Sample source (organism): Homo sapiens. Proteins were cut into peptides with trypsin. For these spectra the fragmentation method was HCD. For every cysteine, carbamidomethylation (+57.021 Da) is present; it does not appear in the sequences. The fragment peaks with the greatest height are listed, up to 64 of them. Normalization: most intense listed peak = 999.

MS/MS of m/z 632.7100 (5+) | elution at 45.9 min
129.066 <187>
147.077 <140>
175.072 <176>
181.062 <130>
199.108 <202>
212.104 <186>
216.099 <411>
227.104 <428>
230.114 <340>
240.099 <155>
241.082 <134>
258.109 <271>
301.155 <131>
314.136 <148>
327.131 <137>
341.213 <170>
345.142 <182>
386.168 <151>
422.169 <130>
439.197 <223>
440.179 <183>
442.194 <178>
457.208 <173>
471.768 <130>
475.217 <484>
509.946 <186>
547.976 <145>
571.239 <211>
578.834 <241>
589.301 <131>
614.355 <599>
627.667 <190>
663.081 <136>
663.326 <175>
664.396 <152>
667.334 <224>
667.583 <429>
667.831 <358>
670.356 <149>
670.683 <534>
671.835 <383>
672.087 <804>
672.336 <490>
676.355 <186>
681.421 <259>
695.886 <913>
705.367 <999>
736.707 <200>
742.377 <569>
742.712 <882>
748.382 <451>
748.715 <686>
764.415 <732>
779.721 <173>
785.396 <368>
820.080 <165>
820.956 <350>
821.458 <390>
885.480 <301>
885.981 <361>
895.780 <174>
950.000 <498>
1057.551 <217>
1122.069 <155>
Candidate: SSTQAPESQESQEELHYATLNFPGVRPR picked at isotope +1 (confidence 0.50); SSTQAPESQ[Deamidated]ESQEELHYATLNFPGVRPR (confidence 0.40)
Taxon: Homo sapiens
Matched peaks for the first candidate:
- 681.421: y6
- 341.213: y6^2
- 471.768: y8^2
- 578.834: y10^2
- 614.355: y11^2
- 695.886: y12^2
- 764.415: y13^2
- 509.946: y13^3
- 820.956: y14^2
- 885.480: y15^2
- 950.000: y16^2
- 676.355: y17^3
- 1057.551: y18^2
- 705.367: y18^3
- 1122.069: y19^2
- 748.382: y19^3
- 820.080: y21^3
- 175.072: b2
- 475.217: b5
- 664.396: y6-NH3
- 258.109: b3-H2O
- 386.168: b4-H2O
- 457.208: b5-H2O
- 147.077: a2
- 199.108: int(PE-CO)
- 212.104: int(TQ-H2O)
- 216.099: int(SQ)
- 227.104: int(PE)
- 230.114: int(TQ)
- 301.155: int(TQA)
- 314.136: int(PES)
- 327.131: int(ESQ-H2O)
- 345.142: int(ESQ)
- 442.194: int(PESQ)
- 571.239: int(PESQE)
- 748.715: y19^3 13C
- 821.458: y14^2 13C
- 885.981: y15^2 13C